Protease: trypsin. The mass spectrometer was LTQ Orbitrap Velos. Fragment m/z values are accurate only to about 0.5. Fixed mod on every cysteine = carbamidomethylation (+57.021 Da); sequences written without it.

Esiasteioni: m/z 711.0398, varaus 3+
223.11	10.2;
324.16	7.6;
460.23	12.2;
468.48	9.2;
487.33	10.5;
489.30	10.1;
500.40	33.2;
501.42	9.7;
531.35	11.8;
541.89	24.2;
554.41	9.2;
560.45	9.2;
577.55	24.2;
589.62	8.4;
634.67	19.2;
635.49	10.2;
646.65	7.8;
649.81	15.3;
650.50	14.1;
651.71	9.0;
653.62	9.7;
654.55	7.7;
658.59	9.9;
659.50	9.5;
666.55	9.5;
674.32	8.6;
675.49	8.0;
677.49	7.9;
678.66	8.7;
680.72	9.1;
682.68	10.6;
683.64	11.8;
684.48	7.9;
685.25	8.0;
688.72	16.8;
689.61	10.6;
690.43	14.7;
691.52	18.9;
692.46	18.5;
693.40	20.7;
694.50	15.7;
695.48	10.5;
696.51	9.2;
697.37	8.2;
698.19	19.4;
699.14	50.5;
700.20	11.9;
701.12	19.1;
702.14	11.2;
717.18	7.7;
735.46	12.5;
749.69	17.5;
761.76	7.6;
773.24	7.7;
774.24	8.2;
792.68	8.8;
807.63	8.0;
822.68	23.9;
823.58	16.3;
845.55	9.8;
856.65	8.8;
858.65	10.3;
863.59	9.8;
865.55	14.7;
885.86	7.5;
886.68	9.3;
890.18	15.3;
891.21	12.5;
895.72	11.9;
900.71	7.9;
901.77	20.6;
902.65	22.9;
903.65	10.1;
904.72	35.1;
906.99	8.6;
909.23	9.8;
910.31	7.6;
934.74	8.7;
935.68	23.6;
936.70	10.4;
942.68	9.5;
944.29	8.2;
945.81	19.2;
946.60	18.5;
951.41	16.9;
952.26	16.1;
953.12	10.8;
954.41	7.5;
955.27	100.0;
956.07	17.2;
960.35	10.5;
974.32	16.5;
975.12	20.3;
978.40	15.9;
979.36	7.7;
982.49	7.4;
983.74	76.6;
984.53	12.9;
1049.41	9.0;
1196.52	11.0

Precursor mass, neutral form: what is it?
Computed: 2130.098 Da. Method: (m/z − 1.00728) × 3.

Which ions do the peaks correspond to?
mz,ion
223.11,y2 +GF
324.16,y3 +T
487.33,y4 +Y
735.46,y6 +TM(ox)
863.59,y7 +Q
978.40,y8 +D
1049.41,y9 +A
1196.52,y10 +F
822.68,b8
935.68,b9 +I
468.48,b9^2
541.89,b10^2 +F
577.55,b11^2 +A
699.14,b13^2 +DQ
749.69,b14^2 +T
904.72,b16^2 +M(ox)Y
955.27,b17^2 +T
983.74,b18^2 +G
823.58,b8+i
936.70,b9+i
979.36,y8+i

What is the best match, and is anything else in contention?
ILGLKPTVIFADQTM(ox)YTGF
Chance of being right: 0.99

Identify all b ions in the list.
b8, b9, b10, b11, b13, b14, b16, b17 and b18.

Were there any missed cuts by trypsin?
No missed sites.

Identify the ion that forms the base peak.
Ion b17^2 is the peak at m/z 955.27: the first 17 residues (ILGLKPTVIFADQTMYT), charge 2+.

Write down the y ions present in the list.
y2, y3, y4, y6, y7, y8, y9 and y10.